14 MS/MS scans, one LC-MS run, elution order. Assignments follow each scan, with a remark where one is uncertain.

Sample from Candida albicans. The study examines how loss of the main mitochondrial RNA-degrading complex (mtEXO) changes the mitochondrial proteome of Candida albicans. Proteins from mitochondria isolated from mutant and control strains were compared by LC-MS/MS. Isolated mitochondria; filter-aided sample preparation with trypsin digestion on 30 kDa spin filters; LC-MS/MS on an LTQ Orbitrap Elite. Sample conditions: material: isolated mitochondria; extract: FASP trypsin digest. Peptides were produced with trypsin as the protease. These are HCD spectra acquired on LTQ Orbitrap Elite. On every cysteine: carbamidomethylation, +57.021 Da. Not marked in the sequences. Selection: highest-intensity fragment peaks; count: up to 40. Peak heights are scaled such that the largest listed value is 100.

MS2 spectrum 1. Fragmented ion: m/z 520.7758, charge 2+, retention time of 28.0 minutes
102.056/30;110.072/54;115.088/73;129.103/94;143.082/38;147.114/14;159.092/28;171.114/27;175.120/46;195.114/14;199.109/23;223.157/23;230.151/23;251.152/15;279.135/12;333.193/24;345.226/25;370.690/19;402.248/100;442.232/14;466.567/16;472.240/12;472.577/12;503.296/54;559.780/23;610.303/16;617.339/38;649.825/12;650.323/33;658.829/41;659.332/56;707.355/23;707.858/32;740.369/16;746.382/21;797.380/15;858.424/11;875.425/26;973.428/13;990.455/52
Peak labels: 147.114 y1 +K, 251.152 b2 +HL, 129.103 y1-H2O, 223.157 a2, 102.056 E immonium, 110.072 H immonium
Plausible peptides:
1. HLESALNEK [probable]
Formula: C44H73N13O16; Mass error: +6.9 ppm; Source protein: ATP-dependent RNA helicase DBP2 (DBP2, Q59LU0); Residues: 365-373
Probably mixed in: AAPPTKDEENTGGIR, charge 3, m/z 519.26; its peaks: 143.082 b2, 175.120 y1, 345.226 y3, 402.248 y4, 503.296 y5, 617.339 y6, 746.382 y7, 875.425 y8, 990.455 y9

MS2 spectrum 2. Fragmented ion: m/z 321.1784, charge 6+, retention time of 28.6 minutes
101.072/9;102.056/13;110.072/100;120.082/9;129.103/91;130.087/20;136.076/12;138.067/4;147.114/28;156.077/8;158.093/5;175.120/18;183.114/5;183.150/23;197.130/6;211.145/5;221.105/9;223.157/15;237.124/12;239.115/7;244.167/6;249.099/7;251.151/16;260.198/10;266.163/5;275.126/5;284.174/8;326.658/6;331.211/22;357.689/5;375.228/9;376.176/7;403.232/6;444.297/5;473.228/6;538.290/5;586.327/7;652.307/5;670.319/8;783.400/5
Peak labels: 147.114 y1 +K, 284.174 y2 +H, 670.319 y5 +EEQ, 783.400 y6 +I, 129.103 y1-H2O, 130.087 y1-NH3, 266.163 y2-H2O, 652.307 y5-H2O, 326.658 y5-H2O^2+, 376.176 int THH, 473.228 int PTHH, 101.072 Q immonium, 102.056 E immonium, 110.072 H immonium
Plausible peptides:
1. TPTHHLQVKPIEEQHK [probable]
Formula: C85H136N26O25; Mass error: +5.1 ppm; Source protein: Oxysterol-binding protein (OSH4, A0A1D8PHG1); Residues: 298-313

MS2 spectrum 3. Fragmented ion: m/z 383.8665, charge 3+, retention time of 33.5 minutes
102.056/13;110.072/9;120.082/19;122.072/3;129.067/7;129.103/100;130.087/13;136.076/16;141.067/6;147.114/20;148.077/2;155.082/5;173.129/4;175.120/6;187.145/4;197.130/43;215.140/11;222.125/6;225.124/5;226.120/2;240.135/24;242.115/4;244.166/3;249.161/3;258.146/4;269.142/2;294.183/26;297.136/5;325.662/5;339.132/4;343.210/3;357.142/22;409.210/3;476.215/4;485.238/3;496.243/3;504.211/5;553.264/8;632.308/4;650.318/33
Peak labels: 147.114 y1 +K, 294.183 y2 +F, 409.210 y3 +D, 496.243 y4 +S, 553.264 y5 +G, 650.318 y6 +P, 325.662 y6^2+, 129.103 y1-H2O, 130.087 y1-NH3, 632.308 y6-H2O, 225.124 b2-H2O, 102.056 a1, 215.140 a2, 242.115 int PGS, 357.142 int PGSD, 504.211 int PGSDF, 120.082 F immonium
Plausible peptides:
1. ELEKPGSDFK [confident]
Formula: C51H80N12O18; Mass error: +5.5 ppm; Source protein: NADH-cytochrome b5 reductase 2 (MCR1, Q59M70); Residues: 249-258

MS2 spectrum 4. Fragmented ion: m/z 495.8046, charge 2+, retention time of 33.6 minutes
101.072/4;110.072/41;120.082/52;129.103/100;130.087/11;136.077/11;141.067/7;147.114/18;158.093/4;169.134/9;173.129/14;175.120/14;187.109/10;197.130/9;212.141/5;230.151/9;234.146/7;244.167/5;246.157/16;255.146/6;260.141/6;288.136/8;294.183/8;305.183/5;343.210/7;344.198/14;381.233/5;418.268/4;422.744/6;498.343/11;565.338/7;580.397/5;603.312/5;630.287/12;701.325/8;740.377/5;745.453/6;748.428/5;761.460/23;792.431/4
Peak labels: 147.114 y1 +K, 234.146 y2 +S, 305.183 y3 +A, 418.268 y4 +I, 565.338 y5 +F, 761.460 y7 +PV, 381.233 y7^2+, 230.151 b2 +TK, 129.103 y1-H2O, 130.087 y1-NH3, 212.141 b2-H2O, 344.198 int PVF, 120.082 F immonium
Plausible peptides:
1. TKPVFIASK [confident]
Formula: C47H79N11O12; Mass error: +3.7 ppm; Source protein: Dithiol glutaredoxin (TTR1, Q5ABB1); Residues: 31-39

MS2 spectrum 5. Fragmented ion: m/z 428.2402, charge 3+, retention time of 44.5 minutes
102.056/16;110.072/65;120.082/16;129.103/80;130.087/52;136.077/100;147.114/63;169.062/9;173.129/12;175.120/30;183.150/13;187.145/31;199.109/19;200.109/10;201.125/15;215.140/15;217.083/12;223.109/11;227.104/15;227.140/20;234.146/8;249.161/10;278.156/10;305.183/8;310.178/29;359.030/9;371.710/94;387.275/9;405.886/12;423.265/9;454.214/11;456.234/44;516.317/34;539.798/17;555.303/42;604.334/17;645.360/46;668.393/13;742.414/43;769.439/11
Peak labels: 147.114 y1 +K, 129.103 y1-H2O, 130.087 y1-NH3, 215.140 y4-NH3^2+, 454.214 b8-NH3^2+, 102.056 E immonium, 110.072 H immonium
Plausible peptides:
1. KVDEHLDSLVK [possible]

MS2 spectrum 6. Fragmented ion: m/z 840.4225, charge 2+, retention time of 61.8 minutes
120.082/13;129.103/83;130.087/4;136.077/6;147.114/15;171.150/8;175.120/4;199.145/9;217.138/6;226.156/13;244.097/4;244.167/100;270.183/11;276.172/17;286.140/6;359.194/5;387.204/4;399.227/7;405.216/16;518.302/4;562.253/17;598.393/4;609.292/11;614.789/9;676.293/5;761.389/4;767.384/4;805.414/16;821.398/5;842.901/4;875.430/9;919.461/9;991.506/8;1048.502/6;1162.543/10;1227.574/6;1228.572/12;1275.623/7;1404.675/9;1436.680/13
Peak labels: 147.114 y1 +K, 244.167 y2 +P, 359.194 y3 +D, 609.292 y5 +SY, 805.414 y7 +PV, 919.461 y8 +N, 1048.502 y9 +E, 1162.543 y10 +N, 1275.623 y11 +L, 1404.675 y12 +E, 276.172 b2 +FK, 405.216 b3 +E, 518.302 b4 +L, 761.389 b6 +NE, 875.430 b7 +N, 1436.680 b12, 129.103 y1-H2O, 130.087 y1-NH3, 226.156 y2-H2O, 387.204 b3-H2O, 562.253 int PVSYD, 120.082 F immonium, 136.077 Y immonium
Plausible peptides:
1. FKELNENPVSYDPK [confident]
Formula: C76H114N18O25; Mass error: +6.1 ppm; Source protein: Large ribosomal subunit protein mL46 (CAALFM_C500820WA, Q59X93); Residues: 78-91

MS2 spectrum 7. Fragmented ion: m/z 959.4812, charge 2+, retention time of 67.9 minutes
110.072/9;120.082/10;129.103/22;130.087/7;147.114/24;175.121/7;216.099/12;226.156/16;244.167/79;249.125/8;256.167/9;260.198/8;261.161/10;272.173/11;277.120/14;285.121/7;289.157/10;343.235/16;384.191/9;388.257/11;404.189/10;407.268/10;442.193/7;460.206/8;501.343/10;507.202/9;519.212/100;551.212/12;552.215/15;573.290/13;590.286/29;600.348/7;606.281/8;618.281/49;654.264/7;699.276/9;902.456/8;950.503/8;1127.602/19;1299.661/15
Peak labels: 147.114 y1 +K, 902.456 y8, 1127.602 y10 +PK, 277.120 b2 +EF, 129.103 y1-H2O, 130.087 y1-NH3, 249.125 a2, 120.082 F immonium
Plausible peptides:
1. EFLSNAEPKPIEEEASK [probable]
Formula: C84H132N20O31; Mass error: +5.8 ppm; Source protein: ATP synthase subunit gamma (ATP3, A0A1D8PRY3); Residues: 70-86

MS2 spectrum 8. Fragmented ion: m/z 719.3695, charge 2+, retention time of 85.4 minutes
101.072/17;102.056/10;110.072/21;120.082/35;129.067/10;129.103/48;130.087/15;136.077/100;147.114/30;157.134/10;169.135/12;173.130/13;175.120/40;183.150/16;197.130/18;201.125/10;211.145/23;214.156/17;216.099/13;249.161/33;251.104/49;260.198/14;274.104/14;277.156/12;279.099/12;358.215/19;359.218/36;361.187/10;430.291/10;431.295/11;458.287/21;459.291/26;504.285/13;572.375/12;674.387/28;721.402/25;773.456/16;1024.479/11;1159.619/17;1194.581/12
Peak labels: 147.114 y1 +K, 504.285 y5, 674.387 y7 +GL, 773.456 y8 +V, 279.099 b2 +DY, 129.103 y1-H2O, 130.087 y1-NH3, 251.104 a2, 274.104 int SGE, 102.056 E immonium, 136.077 Y immonium
Plausible peptides:
1. DYSGEIVGLGSNVK [probable]
Formula: C62H100N16O23; Mass error: +6.8 ppm; Source protein: Enoyl reductase (ER) domain-containing protein (CAALFM_C205570CA, Q59T48); Residues: 75-88

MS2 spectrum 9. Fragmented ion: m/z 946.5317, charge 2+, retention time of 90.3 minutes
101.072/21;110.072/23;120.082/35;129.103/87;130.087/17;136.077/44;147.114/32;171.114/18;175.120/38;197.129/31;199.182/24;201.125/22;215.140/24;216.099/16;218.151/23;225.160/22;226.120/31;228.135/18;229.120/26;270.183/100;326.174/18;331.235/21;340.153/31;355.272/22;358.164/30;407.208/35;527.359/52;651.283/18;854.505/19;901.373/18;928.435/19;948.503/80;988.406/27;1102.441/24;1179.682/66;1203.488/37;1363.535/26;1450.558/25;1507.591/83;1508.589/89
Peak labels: 147.114 y1 +K, 218.151 y2 +A, 331.235 y3 +L, 527.359 y5 +PV, 854.505 y9, 1179.682 y12 +PLD, 358.164 b3 +EID, 129.103 y1-H2O, 130.087 y1-NH3, 201.125 y2-NH3, 340.153 b3-H2O, 215.140 a2, 326.174 int PLD
Plausible peptides:
1. EIDLNKPLDANAAPVLAK [probable]
Formula: C84H142N22O27; Mass error: +3.9 ppm; Source protein: Pho86p (PHO86, A0A1D8PI08); Residues: 6-23

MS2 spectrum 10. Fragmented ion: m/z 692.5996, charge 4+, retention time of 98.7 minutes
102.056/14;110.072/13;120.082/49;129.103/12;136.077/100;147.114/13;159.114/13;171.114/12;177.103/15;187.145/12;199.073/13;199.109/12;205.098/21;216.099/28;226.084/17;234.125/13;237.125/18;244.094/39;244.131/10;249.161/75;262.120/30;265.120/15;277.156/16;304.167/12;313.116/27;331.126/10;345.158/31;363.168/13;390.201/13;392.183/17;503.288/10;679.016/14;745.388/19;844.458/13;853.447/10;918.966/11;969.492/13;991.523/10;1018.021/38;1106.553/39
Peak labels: 147.114 y1 +K, 853.447 y16^2+, 918.966 y17^2+ +M, 969.492 y18^2+ +T, 1018.021 y19^2+ +P, 679.016 y19^3+, 244.094 b2 +NE, 331.126 b3 +S, 129.103 y1-H2O, 226.084 b2-H2O, 313.116 b3-H2O, 216.099 a2, 244.131 int SVG, 304.167 int VGF, 102.056 E immonium, 110.072 H immonium, 120.082 F immonium
Plausible peptides:
1. NESVGFVPTMGALHAGHCSLINQSIK [probable]
Formula: C119H191N35O37S2; Mass error: +4.0 ppm; Source protein: Pantoate--beta-alanine ligase (PAN6, A0A1D8PS97); Residues: 27-52
Probably mixed in: YIDFVNQLGEGK, charge 2, m/z 691.85; its peaks: 277.156 b2, 390.201 y4, 392.183 b3, 503.288 y5, 745.388 y7, 844.458 y8, 991.523 y9, 1106.553 y10

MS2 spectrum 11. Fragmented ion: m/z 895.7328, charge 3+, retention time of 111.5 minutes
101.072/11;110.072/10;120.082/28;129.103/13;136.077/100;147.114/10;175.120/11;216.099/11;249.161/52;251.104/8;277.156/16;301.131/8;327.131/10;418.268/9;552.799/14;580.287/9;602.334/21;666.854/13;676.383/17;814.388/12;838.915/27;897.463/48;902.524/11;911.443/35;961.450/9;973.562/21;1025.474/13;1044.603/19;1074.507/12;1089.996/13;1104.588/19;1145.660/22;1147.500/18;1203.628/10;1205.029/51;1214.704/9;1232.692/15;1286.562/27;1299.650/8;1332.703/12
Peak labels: 175.120 y1 +R, 580.287 y4 +YQN, 814.388 y6 +SF, 911.443 y7 +P, 1074.507 y8 +Y, 838.915 y13^2+, 1025.474 y16^2+ +EED, 1089.996 y17^2+ +E, 1147.500 y18^2+ +D, 1205.029 y19^2+ +D, 1286.562 y20^2+ +Y, 277.156 b2 +IY, 249.161 a2, 101.072 Q immonium, 120.082 F immonium, 136.077 Y immonium
Plausible peptides:
1. IYDDEEEDGRLFEYPSFYQNR [confident]
Formula: C120H165N29O42; Mass error: +3.7 ppm; Source protein: Mitochondrial peculiar membrane protein 1 (CAALFM_CR03120WA, A0A1D8PSE0); Residues: 70-90

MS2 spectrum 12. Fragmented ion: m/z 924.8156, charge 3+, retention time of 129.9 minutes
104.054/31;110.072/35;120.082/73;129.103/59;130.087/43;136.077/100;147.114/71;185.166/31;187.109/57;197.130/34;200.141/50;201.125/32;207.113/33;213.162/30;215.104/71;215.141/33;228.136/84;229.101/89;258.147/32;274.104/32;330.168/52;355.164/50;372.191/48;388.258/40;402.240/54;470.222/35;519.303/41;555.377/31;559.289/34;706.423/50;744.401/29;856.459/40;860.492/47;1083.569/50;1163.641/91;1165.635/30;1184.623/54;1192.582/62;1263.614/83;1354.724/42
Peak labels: 147.114 y1 +K, 388.258 y4 +AAV, 519.303 y5 +M, 860.492 y8 +ELV, 258.147 b3 +SGL, 372.191 b4 +N, 129.103 y1-H2O, 130.087 y1-NH3, 355.164 b4-NH3, 104.054 M immonium, 110.072 H immonium, 136.077 Y immonium
Plausible peptides:
1. SGLNIYPHVTQATDTSNIELVMAAVK [possible]

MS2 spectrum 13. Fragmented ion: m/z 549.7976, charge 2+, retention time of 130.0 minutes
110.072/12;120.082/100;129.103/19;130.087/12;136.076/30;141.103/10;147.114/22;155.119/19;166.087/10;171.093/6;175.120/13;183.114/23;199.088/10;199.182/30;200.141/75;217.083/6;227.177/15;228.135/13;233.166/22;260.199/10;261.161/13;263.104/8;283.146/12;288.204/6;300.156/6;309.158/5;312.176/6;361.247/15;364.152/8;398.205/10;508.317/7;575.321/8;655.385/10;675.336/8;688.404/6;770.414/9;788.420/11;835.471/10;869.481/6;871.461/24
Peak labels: 147.114 y1 +K, 260.199 y2 +L, 361.247 y3 +T, 508.317 y4 +F, 655.385 y5 +F, 770.414 y6 +D, 871.461 y7 +T, 228.135 b2 +NL, 129.103 y1-H2O, 130.087 y1-NH3, 200.141 a2, 217.083 int TD, 263.104 int DF, 364.152 int TDF, 120.082 F immonium
Plausible peptides:
1. NLTDFFTLK [confident]
Formula: C52H79N11O15; Mass error: +4.5 ppm; Source protein: precorrin-2 dehydrogenase (MET8, Q5ADR1); Residues: 230-238

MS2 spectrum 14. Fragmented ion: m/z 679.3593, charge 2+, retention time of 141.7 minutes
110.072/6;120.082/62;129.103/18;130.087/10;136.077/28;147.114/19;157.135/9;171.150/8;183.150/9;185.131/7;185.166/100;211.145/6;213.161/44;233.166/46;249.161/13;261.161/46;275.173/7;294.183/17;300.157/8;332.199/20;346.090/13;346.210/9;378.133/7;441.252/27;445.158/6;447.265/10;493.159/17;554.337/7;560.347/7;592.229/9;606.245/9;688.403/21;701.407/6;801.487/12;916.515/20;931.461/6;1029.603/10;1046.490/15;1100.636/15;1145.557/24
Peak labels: 147.114 y1 +K, 294.183 y2 +F, 441.252 y3 +F, 554.337 y4 +I, 701.407 y5 +F, 931.461 y7 +DD, 1046.490 y8 +D, 1145.557 y9 +V, 213.161 b2 +IV, 129.103 y1-H2O, 130.087 y1-NH3, 185.166 a2, 233.166 int FI-CO, 261.161 int FI, 346.090 int DDD, 378.133 int DDF, 445.158 int VDDD, 493.159 int DDDF, 120.082 F immonium
Plausible peptides:
1. IVVDDDFIFFK [confident]
Formula: C67H96N12O18; Mass error: +5.5 ppm; Source protein: Uncharacterized protein (NUE2, A0A1D8PD60); Residues: 211-221